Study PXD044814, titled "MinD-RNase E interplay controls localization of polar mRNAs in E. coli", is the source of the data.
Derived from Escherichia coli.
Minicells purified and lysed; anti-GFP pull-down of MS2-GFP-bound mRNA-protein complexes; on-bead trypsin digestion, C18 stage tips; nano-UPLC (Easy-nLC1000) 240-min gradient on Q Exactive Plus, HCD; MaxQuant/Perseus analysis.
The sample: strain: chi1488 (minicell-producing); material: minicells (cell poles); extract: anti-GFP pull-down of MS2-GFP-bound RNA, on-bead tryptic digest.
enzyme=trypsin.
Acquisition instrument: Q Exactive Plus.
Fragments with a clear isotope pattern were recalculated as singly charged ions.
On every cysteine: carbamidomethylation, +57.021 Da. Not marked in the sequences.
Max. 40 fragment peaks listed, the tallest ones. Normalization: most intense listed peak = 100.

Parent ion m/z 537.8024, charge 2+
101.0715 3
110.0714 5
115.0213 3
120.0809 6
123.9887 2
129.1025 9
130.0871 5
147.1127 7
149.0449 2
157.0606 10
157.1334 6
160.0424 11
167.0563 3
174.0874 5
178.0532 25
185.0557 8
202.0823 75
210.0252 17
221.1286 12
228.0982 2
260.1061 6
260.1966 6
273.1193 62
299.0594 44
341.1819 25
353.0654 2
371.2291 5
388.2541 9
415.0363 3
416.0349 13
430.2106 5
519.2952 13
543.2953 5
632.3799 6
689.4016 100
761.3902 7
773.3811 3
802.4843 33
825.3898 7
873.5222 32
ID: SNAIGLMQLK (0.99)
Calculated mass: 1073.5903 Da
Share of listed intensity explained: 65%
Protein: Endo-type membrane-bound lytic murein transglycosylase A (emtA, Q8XDJ7)
Position in protein: 75-84
Assigned peaks: imm Q 101.0715, y1-H2O 129.1025, y1-NH3 130.0871, y1 147.1127, a2 174.0874, b2-NH3 185.0557, b2 202.0823, MQ internal 260.1061, y2 260.1966, b3 273.1193, y3-NH3 371.2291, y3 388.2541, GLMQ internal 430.2106, y4 519.2952, y5 632.3799, y6 689.4016, y7 802.4843, y8 873.5222